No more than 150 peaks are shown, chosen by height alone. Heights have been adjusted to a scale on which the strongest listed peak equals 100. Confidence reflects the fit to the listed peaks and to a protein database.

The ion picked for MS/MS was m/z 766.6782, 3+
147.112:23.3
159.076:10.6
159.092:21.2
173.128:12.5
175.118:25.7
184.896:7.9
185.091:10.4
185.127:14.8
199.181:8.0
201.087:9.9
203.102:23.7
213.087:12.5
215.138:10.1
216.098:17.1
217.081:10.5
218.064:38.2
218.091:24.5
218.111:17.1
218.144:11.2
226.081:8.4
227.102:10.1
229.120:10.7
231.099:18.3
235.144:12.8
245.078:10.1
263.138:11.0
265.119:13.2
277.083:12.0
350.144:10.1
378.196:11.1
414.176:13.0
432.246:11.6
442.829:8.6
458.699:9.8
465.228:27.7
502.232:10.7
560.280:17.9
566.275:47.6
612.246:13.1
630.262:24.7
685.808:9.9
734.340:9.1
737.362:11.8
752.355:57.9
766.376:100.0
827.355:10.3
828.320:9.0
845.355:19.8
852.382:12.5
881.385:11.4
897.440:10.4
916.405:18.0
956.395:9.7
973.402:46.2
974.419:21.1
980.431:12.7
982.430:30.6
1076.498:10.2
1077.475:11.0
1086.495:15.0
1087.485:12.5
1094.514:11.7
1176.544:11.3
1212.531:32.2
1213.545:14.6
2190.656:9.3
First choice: HNQSYSQAGITETEWTSGSSK 99%
Theoretical neutral mass: 2297.0196 Da
Precursor error: -3.0 ppm
Matched intensity: 48%
Organism: Homo sapiens
Observed mass: 2297.013 Da
Cleavage: one end was not made by the enzyme
Fragment annotation:
| m/z | ion |
|---|---|
| 147.112 | y1 |
| 378.196 | y4 |
| 465.228 | y5 |
| 566.275 | y6 |
| 752.355 | y7 |
| 881.385 | y8 |
| 982.430 | y9 |
| 1212.531 | y11 |
| 630.262 | b5 |
| 845.355 | b7 |
| 458.699 | b8^2 |
| 973.402 | b9 |
| 1086.495 | b10 |
| 734.340 | y7-18 |
| 612.246 | b5-18 |
| 350.144 | b6-18^2 |
| 827.355 | b7-18 |
| 828.320 | b7-17 |
| 414.176 | b7-18^2 |
| 956.395 | b9-17 |
| 980.431 | b18-18^2 |
| 203.102 | int. TE-28 |
| 213.087 | int. TE-18 |
| 215.138 | int. IT |
| 216.098 | int. QS |
| 231.099 | int. TE |
| 159.092 | Imm-W |

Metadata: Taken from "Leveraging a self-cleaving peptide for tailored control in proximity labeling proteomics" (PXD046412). Sampled organism(s): Homo sapiens. Sample conditions: material: cells; extract: streptavidin pull-down of biotinylated proteins. Proteins were subjected to digestion with trypsin. Source instrument: Q Exactive HF. Where isotope peaks gave a fragment's charge, it was converted to its singly charged m/z.